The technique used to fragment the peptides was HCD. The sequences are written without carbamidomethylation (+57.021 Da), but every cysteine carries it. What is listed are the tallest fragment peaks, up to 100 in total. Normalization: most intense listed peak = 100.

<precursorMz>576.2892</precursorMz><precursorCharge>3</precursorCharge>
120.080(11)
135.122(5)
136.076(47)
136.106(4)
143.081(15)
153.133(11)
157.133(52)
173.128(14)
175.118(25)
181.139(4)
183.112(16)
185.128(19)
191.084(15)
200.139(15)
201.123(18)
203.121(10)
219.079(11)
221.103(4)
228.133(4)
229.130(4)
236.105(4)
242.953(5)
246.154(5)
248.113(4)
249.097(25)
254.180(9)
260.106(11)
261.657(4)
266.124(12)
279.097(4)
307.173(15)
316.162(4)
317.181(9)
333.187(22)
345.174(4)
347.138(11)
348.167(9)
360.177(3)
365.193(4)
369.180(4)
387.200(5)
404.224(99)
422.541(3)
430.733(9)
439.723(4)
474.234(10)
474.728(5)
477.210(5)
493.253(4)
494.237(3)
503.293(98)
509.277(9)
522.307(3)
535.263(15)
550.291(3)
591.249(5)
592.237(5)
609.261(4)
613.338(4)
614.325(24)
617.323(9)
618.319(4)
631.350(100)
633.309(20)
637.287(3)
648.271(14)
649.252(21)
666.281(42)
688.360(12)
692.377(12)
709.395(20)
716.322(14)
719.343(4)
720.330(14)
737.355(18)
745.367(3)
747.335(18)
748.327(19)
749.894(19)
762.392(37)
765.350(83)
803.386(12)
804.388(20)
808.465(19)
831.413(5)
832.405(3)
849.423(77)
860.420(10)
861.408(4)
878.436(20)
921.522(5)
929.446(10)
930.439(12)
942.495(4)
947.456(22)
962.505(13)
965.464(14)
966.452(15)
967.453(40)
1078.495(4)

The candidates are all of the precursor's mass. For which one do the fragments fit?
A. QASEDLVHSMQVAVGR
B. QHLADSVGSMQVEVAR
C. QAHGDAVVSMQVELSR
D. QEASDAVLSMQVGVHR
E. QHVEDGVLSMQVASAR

Chosen: E (QHVEDGVLSMQVASAR).

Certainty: very strong, 99%
Ion assignments: {"y1": 175.118, "y2": 246.154, "y3": 333.187, "y4": 404.224, "y5": 503.293, "y6": 631.350, "y7": 762.392, "y8": 849.423, "y9": 962.505, "b2": 266.124, "b3": 365.193, "b4": 494.237, "b5": 609.261, "b6": 666.281, "b7": 765.350, "b8": 878.436, "b8^2+": 439.723, "b9": 965.464, "y2-17": 229.130, "y3-17": 316.162, "y4-17": 387.200, "y6-18": 613.338, "y6-17": 614.325, "y6-18^2+": 307.173, "y7-17": 745.367, "y8-18": 831.413, "b2-18": 248.113, "b2-17": 249.097, "b3-17": 348.167, "b4-17": 477.210, "b5-18": 591.249, "b5-17": 592.237, "b6-18": 648.271, "b6-17": 649.252, "b7-18": 747.335, "b7-17": 748.327, "b8-18": 860.420, "b8-17": 861.408, "b9-18": 947.456, "b9-18^2+": 474.234, "b9-17^2+": 474.728, "b10-18": 1078.495, "a7": 737.355, "int. LS-28": 173.128, "int. LS-18": 183.112, "int. SM-28": 191.084, "int. QV-28": 200.139, "int. LS": 201.123, "int. SM": 219.079, "int. QV": 228.133, "int. MQ": 260.106, "int. SMQ": 347.138}